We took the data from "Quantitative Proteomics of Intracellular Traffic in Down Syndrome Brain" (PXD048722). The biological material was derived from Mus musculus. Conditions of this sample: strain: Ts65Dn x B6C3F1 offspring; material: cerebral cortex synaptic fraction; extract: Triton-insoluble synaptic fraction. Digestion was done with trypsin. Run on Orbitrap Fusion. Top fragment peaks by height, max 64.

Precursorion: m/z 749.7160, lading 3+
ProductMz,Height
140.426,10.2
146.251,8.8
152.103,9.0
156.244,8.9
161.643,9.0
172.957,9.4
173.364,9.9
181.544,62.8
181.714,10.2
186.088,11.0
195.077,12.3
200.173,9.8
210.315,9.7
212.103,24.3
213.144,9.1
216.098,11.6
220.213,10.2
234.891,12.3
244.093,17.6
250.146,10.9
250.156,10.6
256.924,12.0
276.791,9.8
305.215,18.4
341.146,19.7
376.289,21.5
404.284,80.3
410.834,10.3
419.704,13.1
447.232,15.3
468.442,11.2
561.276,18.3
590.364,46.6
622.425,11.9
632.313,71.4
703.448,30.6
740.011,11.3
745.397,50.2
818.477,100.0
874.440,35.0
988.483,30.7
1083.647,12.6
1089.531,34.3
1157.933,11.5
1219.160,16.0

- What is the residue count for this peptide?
  Length: 17 residues.

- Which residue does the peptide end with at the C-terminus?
  Arginine, symbol R.

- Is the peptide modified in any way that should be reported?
  Yes. The peptide carries the following: a TMTpro tag on the N-terminus.

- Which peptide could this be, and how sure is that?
  - [TMTpro]-VWLDPNETNEIANANSR, 99%

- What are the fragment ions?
  186.09 = int AN, 212.10 = int PN, 216.10 = int TN, 244.09 = int NE, 305.22 = cleaved tag, 341.15 = int PNE, 376.29 = a1, 404.28 = b1, 447.23 = y4, 561.28 = y5, 590.36 = b2, 632.31 = y6, 703.45 = b3, 745.40 = y7, 818.48 = b4, 874.44 = y8, 988.48 = y9, 1089.53 = y10

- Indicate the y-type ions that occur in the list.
  y4, y5, y6, y7, y8, y9 and y10.

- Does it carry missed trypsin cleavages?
  No site was missed.